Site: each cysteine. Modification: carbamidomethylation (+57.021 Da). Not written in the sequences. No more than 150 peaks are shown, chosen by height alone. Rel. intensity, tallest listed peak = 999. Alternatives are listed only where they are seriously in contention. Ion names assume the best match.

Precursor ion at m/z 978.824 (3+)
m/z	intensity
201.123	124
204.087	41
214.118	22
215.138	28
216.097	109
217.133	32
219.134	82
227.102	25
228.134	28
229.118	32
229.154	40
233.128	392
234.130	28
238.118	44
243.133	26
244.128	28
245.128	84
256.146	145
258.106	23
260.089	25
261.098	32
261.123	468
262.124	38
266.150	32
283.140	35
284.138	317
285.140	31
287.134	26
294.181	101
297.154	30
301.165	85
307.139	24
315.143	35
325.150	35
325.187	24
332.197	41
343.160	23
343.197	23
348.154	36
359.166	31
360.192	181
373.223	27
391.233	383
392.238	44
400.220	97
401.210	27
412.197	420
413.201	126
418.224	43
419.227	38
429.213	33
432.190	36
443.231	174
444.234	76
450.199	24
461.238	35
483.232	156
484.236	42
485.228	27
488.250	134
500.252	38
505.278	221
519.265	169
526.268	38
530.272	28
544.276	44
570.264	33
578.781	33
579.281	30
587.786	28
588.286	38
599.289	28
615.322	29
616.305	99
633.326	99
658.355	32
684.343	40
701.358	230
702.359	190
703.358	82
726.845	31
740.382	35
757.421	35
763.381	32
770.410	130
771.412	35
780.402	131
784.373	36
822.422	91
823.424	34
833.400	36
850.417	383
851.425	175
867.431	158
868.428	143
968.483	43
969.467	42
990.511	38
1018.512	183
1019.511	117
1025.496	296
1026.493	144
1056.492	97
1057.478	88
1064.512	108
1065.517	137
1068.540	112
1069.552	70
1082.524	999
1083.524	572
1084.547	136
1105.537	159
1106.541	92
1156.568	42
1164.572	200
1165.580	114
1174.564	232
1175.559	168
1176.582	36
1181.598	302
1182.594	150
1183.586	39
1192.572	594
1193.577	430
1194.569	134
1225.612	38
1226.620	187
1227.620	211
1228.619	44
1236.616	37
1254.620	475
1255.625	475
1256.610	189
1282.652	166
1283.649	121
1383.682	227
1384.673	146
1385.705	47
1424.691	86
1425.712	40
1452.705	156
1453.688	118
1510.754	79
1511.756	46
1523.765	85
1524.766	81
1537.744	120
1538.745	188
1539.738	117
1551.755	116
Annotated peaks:
294.181	y2 +FK
391.233	y3 +P
505.278	y4 +N
633.326	y5 +Q
780.402	y6 +F
867.431	y7 +S
968.483	y8 +T
1025.496	y9 +G
1082.524	y10 +G
1181.598	y11 +V
1282.652	y12 +T
1383.682	y13 +T
216.097	b2 +NT
519.265	b4 +FR
850.417	b7 +PSF
1018.512	b9 +PA
1105.537	b10 +S
1192.572	b11 +S
1452.705	b13 +PY
726.845	b13 2+
1551.755	b14 +V
373.223	y3-H2O
488.250	y4-NH3
616.305	y5-NH3
763.381	y6-NH3
1064.512	y10-H2O
1164.572	y11-NH3
599.289	b5-NH3
833.400	b7-NH3
544.276	b10-H2O 2+
1174.564	b11-H2O
587.786	b11-H2O 2+
588.286	b11-NH3 2+
822.422	a7
990.511	a9
1424.691	a13
1523.765	a14
201.123	int(VT)
214.118	int(VGG)
217.133	int(FP-CO)
233.128	int(PY-CO)
245.128	int(FP)
261.123	int(PY)
343.160	int(PASS)
348.154	int(SPY)
360.192	int(PYV)
429.213	int(PSFP)
461.238	int(PYVT)
500.252	int(PSFPA)
234.130	int(PY-CO) isotope
262.124	int(PY) isotope
392.238	y3 isotope
823.424	a7 isotope
851.425	b7 isotope
868.428	y7 isotope
1019.511	b9 isotope
1026.493	y9 isotope
1065.517	y10-H2O isotope
1083.524	y10 isotope
1106.541	b10 isotope
1165.580	y11-NH3 isotope
1175.559	b11-H2O isotope
1182.594	y11 isotope
1193.577	b11 isotope
1283.649	y12 isotope
1384.673	y13 isotope
1524.766	a14 isotope
Candidates, best first:
* NTFRPSFPASSPYVTTVGGTSFQNPFK: 90%
Mods: none | Chemical formula: C135H196N34O40 | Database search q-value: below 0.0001 | Source protein: Tripeptidyl-peptidase 1 (tpp1, F8W2M8) | Protein's organism: Danio rerio | Precursor neutral mass: 2933.450 Da | Order not fixed by the main ion series: N1-T2, F3-R4, P5-F7, P8-A9, P12-Y13, F26-K27

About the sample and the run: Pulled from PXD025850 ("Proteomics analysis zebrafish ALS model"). The sample was taken from Danio rerio. Enzymatic digestion was performed using trypsin. Instrument: Q Exactive.